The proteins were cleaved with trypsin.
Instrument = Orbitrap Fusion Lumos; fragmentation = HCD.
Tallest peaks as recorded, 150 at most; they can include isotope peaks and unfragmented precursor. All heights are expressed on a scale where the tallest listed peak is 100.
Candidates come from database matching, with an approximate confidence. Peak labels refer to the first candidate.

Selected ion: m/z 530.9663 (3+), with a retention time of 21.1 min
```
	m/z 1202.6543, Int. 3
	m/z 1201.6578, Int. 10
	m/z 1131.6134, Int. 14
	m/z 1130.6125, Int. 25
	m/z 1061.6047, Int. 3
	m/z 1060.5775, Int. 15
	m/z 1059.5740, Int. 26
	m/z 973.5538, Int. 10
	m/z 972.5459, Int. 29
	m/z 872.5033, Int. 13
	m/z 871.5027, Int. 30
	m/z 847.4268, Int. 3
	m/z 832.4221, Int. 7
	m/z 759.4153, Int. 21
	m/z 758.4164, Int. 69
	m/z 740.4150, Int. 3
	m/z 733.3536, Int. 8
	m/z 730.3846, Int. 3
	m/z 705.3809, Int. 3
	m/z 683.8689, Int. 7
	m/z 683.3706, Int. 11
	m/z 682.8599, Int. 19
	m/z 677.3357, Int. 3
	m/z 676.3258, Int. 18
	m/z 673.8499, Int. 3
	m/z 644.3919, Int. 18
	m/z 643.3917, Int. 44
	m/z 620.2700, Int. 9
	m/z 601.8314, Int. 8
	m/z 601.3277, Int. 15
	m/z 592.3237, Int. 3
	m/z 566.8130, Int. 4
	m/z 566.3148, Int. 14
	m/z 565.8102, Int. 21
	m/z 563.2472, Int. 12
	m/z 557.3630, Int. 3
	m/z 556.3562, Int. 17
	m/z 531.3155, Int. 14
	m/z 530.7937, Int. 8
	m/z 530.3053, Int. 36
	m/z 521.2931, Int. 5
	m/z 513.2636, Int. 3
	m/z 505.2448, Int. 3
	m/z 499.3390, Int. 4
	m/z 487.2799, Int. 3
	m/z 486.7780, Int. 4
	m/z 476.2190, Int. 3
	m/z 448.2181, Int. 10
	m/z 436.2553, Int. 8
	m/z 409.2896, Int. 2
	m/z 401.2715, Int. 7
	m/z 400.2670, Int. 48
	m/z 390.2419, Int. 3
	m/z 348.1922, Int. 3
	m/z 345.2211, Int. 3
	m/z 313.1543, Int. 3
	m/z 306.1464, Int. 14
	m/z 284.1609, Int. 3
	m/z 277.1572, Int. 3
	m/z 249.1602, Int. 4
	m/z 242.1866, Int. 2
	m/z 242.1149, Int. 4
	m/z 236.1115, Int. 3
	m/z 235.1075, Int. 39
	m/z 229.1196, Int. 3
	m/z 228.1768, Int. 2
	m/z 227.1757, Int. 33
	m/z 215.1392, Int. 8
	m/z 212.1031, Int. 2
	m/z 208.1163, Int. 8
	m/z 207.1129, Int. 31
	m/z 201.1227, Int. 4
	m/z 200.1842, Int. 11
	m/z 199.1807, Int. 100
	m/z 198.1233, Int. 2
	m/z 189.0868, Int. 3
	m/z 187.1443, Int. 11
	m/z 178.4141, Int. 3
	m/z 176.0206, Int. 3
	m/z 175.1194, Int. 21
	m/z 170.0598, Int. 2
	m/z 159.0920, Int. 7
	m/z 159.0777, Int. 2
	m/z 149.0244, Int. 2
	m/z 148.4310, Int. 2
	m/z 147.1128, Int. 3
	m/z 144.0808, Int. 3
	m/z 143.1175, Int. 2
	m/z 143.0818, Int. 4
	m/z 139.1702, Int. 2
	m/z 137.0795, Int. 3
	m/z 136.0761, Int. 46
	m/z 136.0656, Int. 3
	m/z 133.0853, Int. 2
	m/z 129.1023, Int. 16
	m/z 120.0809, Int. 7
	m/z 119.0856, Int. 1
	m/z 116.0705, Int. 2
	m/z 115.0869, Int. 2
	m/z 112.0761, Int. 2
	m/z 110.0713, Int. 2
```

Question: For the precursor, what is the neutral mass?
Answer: Evaluating 3 × (m/z − 1.00728) gives 1589.877 Da.

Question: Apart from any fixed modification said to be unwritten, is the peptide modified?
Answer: Nope.

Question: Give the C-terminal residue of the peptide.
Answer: That is arginine (R).

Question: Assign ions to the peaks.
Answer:
| m/z | ion |
|---|---|
| 199.1807 | a(2) |
| 758.4164 | y(7) |
| 400.2670 | y(3) |
| 136.0761 | imm. Y |
| 643.3917 | y(6) |
| 235.1075 | internal-YA |
| 227.1757 | b(2) |
| 207.1129 | internal-YA-CO |
| 871.5027 | y(8) |
| 972.5459 | y(9) |
| 1059.5740 | y(10) |
| 1130.6125 | y(11) |
| 565.8102 | y(11) 2+ |
| 175.1194 | y(1) |
| 759.4153 | y(7) iso1 |
| 682.8599 | y(13) 2+ |
| 644.3919 | y(6) iso1 |
| 556.3562 | y(5) |
| 601.3277 | y(12) 2+ |
| 1060.5775 | y(10) iso1 |
| 306.1464 | internal-YAA |
| 1131.6134 | y(11) iso1 |
| 566.3148 | y(11) 2+ iso1 |
| 872.5033 | y(8) iso1 |
| 200.1842 | a(2) iso1 |
| 187.1443 | internal-TL-CO |
| 1201.6578 | y(12) |
| 973.5538 | y(9) iso1 |
| 436.2553 | y(8) 2+ |
| 215.1392 | internal-TL |
| 601.8314 | y(12) 2+ iso1 |
| 208.1163 | internal-YA-CO iso1 |
| 401.2715 | y(3) iso1 |
| 521.2931 | y(10)-H2O 2+ |
| 249.1602 | internal-IY-CO |
| 486.7780 | y(9) 2+ |
| 143.0818 | internal-AA |
| 566.8130 | y(11) 2+ iso2 |
| 201.1227 | internal-LD-CO |
| 499.3390 | y(4) |
| 277.1572 | internal-IY |
| 236.1115 | internal-YA iso1 |
| 592.3237 | y(12)-H2O 2+ |
| 740.4150 | y(7)-H2O |
| 487.2799 | y(9) 2+ iso1 |
| 557.3630 | y(5) iso1 |
| 189.0868 | internal-ST |
| 1202.6543 | y(12) iso1 |
| 673.8499 | y(13)-H2O 2+ |
| 229.1196 | internal-LD |
| 137.0795 | imm. Y iso1 |
| 390.2419 | b(3) |
| 348.1922 | internal-IYA |
| 159.0777 | internal-AS |
| 228.1768 | b(2) iso1 |
| 115.0869 | internal-AA-CO |

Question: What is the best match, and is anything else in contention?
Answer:
- LIYAASTLDSGVPKR 99%

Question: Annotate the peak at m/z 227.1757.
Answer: The signal at m/z 227.1757 corresponds to b(2), namely the first 2 residues (LI), charge 1+.

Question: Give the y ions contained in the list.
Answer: y1, y3, y4, y5, y6, y7, y8, y9, y10, y11, y12 and y13.

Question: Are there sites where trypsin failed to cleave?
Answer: Missed sites: 1, after K14.